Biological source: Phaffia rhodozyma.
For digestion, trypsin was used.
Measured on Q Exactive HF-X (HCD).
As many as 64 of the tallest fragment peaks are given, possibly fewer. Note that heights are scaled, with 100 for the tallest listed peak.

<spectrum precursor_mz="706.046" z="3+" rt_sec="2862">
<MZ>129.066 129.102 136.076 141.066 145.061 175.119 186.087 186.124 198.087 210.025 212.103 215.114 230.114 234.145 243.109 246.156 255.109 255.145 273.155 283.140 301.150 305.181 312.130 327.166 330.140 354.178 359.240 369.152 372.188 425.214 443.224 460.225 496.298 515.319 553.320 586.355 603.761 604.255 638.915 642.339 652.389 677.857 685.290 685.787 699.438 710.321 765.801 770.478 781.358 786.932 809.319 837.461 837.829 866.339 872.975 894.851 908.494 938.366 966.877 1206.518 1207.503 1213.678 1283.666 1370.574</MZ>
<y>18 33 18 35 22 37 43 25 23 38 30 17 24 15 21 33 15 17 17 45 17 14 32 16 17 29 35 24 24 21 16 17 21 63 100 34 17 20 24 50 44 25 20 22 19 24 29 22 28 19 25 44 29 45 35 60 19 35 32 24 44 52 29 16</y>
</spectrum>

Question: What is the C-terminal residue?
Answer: K, lysine.

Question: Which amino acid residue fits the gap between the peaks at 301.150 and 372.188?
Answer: Taking the difference yields 71.038, in agreement with alanine (A), residue mass 71.037.

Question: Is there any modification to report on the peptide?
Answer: The answer is no.

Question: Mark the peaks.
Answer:
b2: 129.066
y1-H2O: 129.102
b3-H2O: 212.103
b3: 230.114
y2: 234.145
a4: 273.155
b4-H2O: 283.140
b4: 301.150
y3: 305.181
b5-H2O: 354.178
b5: 372.188
b6-H2O: 425.214
b6: 443.224
y5: 515.319
y6: 586.355
y7: 699.438
y8: 770.478
y17^2+: 786.932
y18^2+: 837.461
y19^2+: 872.975
y20^2+: 908.494
y13: 1213.678

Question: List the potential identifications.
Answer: GATAAATSSGKPSTSAALAPLASK (secure)

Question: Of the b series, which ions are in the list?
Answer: b2, b3, b4, b5 and b6.

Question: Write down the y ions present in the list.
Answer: y2, y3, y5, y6, y7, y8, y13, y17, y18, y19 and y20.

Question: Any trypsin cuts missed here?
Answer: No missed cleavages.

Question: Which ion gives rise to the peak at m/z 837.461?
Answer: m/z 837.461, ion y18^2+, the last 18 residues (TSSGKPSTSAALAPLASK), charge 2+.